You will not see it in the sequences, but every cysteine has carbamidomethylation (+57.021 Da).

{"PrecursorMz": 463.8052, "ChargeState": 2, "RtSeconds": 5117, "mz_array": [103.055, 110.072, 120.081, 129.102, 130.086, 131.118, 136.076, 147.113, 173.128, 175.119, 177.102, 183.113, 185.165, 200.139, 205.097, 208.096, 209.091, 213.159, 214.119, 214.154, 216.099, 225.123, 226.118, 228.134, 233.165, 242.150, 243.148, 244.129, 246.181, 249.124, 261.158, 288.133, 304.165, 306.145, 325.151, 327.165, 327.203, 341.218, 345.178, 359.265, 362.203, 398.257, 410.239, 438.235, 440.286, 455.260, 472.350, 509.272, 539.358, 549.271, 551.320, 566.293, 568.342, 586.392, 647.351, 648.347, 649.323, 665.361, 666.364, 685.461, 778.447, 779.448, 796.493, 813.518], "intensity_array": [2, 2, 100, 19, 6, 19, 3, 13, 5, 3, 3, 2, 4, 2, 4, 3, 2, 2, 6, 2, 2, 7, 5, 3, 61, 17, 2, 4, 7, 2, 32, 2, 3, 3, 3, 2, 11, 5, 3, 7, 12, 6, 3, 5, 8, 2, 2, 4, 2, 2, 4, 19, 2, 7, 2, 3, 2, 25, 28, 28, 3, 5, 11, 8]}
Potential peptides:
  LQVNILVK 99%
Chemical formula: C43H79N11O11 | Monoisotopic mass: 925.5961 Da | Matched intensity: 30% | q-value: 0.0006 | Organism: Mus musculus
Fragment annotation:
685.461 → y6
129.102 → y1-H2O
242.150 → b2
147.113 → y1
327.203 → VNI internal
796.493 → y7-NH3
813.518 → y7
440.286 → VNIL internal
359.265 → y3
586.392 → y5
225.123 → b2-NH3
246.181 → y2
130.086 → y1-NH3
341.218 → b3
438.235 → b4-NH3
551.320 → b5-NH3
472.350 → y4
455.260 → b4
568.342 → b5
214.154 → a2

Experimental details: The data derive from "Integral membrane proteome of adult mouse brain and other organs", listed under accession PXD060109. The sample was obtained from Mus musculus. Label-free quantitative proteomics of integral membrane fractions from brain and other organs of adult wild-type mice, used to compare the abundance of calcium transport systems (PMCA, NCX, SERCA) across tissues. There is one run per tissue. The sample: genotype: wild type; material: skeletal muscle; extract: integral membrane fraction (carbonate-extracted); time: adult. enzyme=trypsin.